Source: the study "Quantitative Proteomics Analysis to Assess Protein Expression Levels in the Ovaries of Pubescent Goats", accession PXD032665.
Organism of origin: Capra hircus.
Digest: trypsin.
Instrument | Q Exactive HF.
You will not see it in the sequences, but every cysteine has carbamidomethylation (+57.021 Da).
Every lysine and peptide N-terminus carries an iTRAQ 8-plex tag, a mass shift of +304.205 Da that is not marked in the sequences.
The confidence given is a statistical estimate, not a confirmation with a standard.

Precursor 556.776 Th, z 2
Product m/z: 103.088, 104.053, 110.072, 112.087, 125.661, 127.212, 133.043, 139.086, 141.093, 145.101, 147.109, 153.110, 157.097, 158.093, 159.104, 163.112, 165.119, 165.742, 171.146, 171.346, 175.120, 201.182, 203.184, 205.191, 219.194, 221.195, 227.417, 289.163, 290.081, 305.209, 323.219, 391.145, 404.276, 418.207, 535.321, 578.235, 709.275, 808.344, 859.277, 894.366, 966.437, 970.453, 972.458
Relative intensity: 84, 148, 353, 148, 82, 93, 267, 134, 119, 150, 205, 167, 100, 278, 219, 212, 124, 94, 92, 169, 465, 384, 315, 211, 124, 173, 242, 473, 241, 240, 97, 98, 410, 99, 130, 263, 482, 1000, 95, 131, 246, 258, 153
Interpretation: VMCEGGR
P(correct): 98%
Matched intensity: 33%; Bond coverage: 5 of 6
Explained peaks: {"104.053": "imm(M)", "112.087": "imm(R-NH3)", "133.043": "imm(C(cam))", "158.093": "y1-NH3", "175.120": "y1", "289.163": "y3", "404.276": "b1", "418.207": "y4", "535.321": "b2", "578.235": "y5", "709.275": "y6"}